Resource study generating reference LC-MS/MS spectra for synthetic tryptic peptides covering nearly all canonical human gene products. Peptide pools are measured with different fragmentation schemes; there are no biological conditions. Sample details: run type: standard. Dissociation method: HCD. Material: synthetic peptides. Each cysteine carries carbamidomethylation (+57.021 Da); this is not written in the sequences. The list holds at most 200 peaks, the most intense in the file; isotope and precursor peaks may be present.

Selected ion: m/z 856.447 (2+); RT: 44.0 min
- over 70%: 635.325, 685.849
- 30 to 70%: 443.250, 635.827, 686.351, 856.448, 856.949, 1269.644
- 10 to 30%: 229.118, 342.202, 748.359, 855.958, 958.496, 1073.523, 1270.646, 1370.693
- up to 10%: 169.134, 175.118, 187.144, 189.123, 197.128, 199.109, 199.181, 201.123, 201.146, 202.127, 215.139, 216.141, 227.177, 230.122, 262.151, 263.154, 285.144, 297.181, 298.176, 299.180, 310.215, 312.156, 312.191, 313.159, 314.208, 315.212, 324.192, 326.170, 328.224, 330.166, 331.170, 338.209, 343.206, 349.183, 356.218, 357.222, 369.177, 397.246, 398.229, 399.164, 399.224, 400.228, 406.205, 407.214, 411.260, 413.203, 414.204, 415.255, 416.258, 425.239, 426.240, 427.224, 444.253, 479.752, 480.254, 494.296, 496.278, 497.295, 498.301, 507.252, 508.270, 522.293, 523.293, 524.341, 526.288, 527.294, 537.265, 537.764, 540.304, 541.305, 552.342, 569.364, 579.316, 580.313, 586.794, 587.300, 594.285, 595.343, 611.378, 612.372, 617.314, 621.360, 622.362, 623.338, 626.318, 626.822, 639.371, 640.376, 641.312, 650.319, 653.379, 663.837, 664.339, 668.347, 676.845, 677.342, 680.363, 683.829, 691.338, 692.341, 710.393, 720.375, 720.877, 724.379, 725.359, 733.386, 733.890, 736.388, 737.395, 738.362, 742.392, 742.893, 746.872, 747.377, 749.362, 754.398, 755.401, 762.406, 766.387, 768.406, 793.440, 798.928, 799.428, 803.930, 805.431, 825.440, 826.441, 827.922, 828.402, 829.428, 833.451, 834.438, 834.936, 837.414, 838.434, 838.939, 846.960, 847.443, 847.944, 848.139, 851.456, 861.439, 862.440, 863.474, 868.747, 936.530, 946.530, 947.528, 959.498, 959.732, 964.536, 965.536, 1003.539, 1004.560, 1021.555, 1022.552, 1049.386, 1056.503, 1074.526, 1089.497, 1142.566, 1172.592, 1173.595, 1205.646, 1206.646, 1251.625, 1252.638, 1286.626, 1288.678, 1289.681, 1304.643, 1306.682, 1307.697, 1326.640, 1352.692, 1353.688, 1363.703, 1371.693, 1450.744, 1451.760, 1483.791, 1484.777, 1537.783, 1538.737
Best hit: DLITPVDPLGPSTGSSR (99%)
Modified residues: none | Formula: C73H122N20O27 | Theoretical neutral mass: 1710.8788 Da | Explained intensity: 95% | Bond coverage: 16 of 16 | Precursor neutral mass: 1710.879 Da | Order not fixed by the main ion series: none
Identified fragments:
int(PV-CO) 169.13
y1 175.12
int(IT-CO) 187.14
int(PV) 197.13
int(TP) 199.11
int(LI-CO) 199.18
a2 201.12
a2 isotope 202.13
int(IT) 215.14
int(IT) isotope 216.14
int(LI) 227.18
b2 229.12
b2 isotope 230.12
y2 262.15
y2 isotope 263.15
int(TPV) 298.18
int(TPV) isotope 299.18
int(LIT-H2O) 310.22
int(PVD) 312.16
int(ITP) 312.19
int(PVD) isotope 313.16
a3 314.21
a3 isotope 315.21
b3-H2O 324.19
int(DPL) 326.17
int(LIT) 328.22
y3-H2O 331.17
b3 342.20
b3 isotope 343.21
y3 349.18
y4 406.21
int(ITPV) 411.26
int(TPVD) 413.20
int(TPVD) isotope 414.20
a4 415.26
a4 isotope 416.26
b4-H2O 425.24
b4-H2O isotope 426.24
b4 443.25
b4 isotope 444.25
y10(2+) 479.75
y10(2+) isotope 480.25
y5 507.25
b5-H2O 522.29
b5-H2O isotope 523.29
y11(2+) 537.27
y11(2+) isotope 537.76
b5 540.30
b5 isotope 541.31
int(PVDPLG) 579.32
y12(2+) 586.79
y12(2+) isotope 587.30
y6 594.29
a6 611.38
b6-H2O 621.36
b6-H2O isotope 622.36
y13-H2O(2+) 626.32
y13-H2O(2+) isotope 626.82
y13(2+) 635.33
y13(2+) isotope 635.83
b6 639.37
b6 isotope 640.38
y14-H2O(2+) 676.85
y14-H2O(2+) isotope 677.34
y14(2+) 685.85
y14(2+) isotope 686.35
y7 691.34
y7 isotope 692.34
y15-H2O(2+) 733.39
y15-H2O(2+) isotope 733.89
b7-H2O 736.39
b7-H2O isotope 737.40
y15(2+) 742.39
y15(2+) isotope 742.89
y8 748.36
y8 isotope 749.36
b7 754.40
b7 isotope 755.40
y16(2+) 798.93
y16(2+) isotope 799.43
precursor-H2O(2+) 847.44
precursor-H2O(2+) isotope 847.94
b8 851.46
precursor(2+) 856.45
precursor(2+) isotope 856.95
y9 861.44
y9 isotope 862.44
b9-H2O 946.53
b9-H2O isotope 947.53
y10 958.50
y10 isotope 959.50
b9 964.54
b9 isotope 965.54
b10-H2O 1003.54
b10 1021.56
b10 isotope 1022.55
y11-NH3 1056.50
y11 1073.52
y11 isotope 1074.53
y12 1172.59
y12 isotope 1173.60
b12 1205.65
b12 isotope 1206.65
y13-H2O 1251.63
y13-H2O isotope 1252.64
y13 1269.64
y13 isotope 1270.65
b13-H2O 1288.68
b13-H2O isotope 1289.68
b13 1306.68
y14-H2O 1352.69
y14-H2O isotope 1353.69
b14 1363.70
y14 1370.69
y14 isotope 1371.69
b15 1450.74
b16 1537.78